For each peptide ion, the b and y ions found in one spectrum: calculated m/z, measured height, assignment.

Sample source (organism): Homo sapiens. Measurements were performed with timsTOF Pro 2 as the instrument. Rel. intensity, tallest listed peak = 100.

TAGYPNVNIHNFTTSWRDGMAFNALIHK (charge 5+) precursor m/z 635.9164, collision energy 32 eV
230.114 ... 36 = b3+
284.172 ... 24 = y2+
397.256 ... 36 = y3+
421.748 ... 59 = y7++
510.340 ... 37 = y4+
534.267 ... 62 = b10++
581.377 ... 25 = y5+
695.420 ... 15 = y6+
703.341 ... 35 = b7+
779.901 ... 78 = y13++
823.417 ... 21 = y14++
842.488 ... 42 = y7+
873.941 ... 46 = y15++
913.525 ... 10 = y8+
924.465 ... 100 = y16++
1055.020 ... 47 = y18++
1123.550 ... 32 = y19++
1180.092 ... 36 = y20++

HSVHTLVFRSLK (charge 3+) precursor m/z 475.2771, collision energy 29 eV
225.098 ... 28 = b2+
231.116 ... 29 = b4++
281.640 ... 53 = b5++
324.167 ... 47 = b3+
325.703 ... 30 = y5++
338.182 ... 29 = b6++
375.237 ... 45 = y6++
387.716 ... 26 = b7++
431.779 ... 50 = y7++
461.226 ... 55 = b4+
461.251 ... 18 = b8++
482.303 ... 50 = y8++
503.330 ... 10 = y4+
539.301 ... 28 = b9++
562.273 ... 40 = b5+
582.817 ... 36 = b10++
600.367 ... 40 = y10++
639.359 ... 38 = b11++
643.883 ... 35 = y11++
650.398 ... 100 = y5+
675.357 ... 13 = b6+
749.467 ... 38 = y6+
774.426 ... 30 = b7+
862.551 ... 38 = y7+
963.599 ... 7 = y8+
1077.595 ... 3 = b9+

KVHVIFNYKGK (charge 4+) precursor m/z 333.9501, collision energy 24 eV
204.134 ... 41 = y2+
332.229 ... 70 = y3+
495.293 ... 7 = y4+
577.382 ... 100 = b5+
609.336 ... 42 = y5+
756.404 ... 24 = y6+
838.493 ... 39 = b7+
869.488 ... 40 = y7+

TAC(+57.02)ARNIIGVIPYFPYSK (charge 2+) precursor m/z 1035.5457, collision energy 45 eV
494.261 ... 25 = y4+
641.329 ... 100 = y5+
900.472 ... 89 = b8+
901.445 ... 81 = y7+
1014.529 ... 50 = y8+
1056.562 ... 34 = b10+
1169.646 ... 73 = b11+

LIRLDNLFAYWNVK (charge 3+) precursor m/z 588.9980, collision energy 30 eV
360.224 ... 60 = y3+
383.277 ... 67 = b3+
390.706 ... 100 = y6++
496.361 ... 52 = b4+
546.303 ... 46 = y4+
703.385 ... 50 = b11++
709.367 ... 50 = y5+
725.430 ... 35 = b6+
780.404 ... 90 = y6+
838.515 ... 33 = b7+
927.472 ... 25 = y7+
985.583 ... 49 = b8+

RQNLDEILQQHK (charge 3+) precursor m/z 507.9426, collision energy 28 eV
284.172 ... 62 = y2+
285.167 ... 75 = b2+
314.164 ... 71 = b5++
399.210 ... 54 = b3+
540.289 ... 49 = y4+
555.799 ... 100 = b9++
619.828 ... 65 = b10++
627.321 ... 47 = b5+
653.373 ... 79 = y5+
756.363 ... 65 = b6+
766.457 ... 58 = y6+
869.448 ... 6 = b7+
895.500 ... 47 = y7+
1010.527 ... 44 = y8+